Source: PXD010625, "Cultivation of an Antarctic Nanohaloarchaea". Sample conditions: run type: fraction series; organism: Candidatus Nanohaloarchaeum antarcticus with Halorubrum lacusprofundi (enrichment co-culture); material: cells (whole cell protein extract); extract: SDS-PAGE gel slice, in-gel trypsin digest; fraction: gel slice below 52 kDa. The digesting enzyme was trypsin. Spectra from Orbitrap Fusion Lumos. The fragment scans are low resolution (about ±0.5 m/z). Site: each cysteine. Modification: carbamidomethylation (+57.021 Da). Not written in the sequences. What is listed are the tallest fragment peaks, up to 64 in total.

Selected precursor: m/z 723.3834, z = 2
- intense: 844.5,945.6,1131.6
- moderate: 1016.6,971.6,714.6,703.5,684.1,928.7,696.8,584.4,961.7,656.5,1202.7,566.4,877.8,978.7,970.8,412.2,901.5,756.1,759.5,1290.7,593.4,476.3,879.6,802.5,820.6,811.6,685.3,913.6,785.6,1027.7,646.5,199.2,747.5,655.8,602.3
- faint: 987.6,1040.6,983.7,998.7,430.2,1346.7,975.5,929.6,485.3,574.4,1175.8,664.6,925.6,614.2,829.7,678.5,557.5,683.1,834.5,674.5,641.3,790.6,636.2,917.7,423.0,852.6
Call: VGSADATPTAVTLSR [confident, 99%]
Theoretical neutral mass: 1444.7522 Da; Explained intensity: 49%; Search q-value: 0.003; Residues the ladder does not order: G2-S3, A10-V11, T12-R15
Fragment assignments: 412.2 is b5-H2O, 423.0 is y8²⁺, 430.2 is b5, 476.3 is y4, 566.4 is y11²⁺, 584.4 is b7-H2O, 602.3 is b7, 646.5 is y6, 714.6 is prec-H2O²⁺, 747.5 is y7, 844.5 is y8, 945.6 is y9, 998.7 is y10-H2O, 1016.6 is y10, 1131.6 is y11, 1202.7 is y12, 1346.7 is y14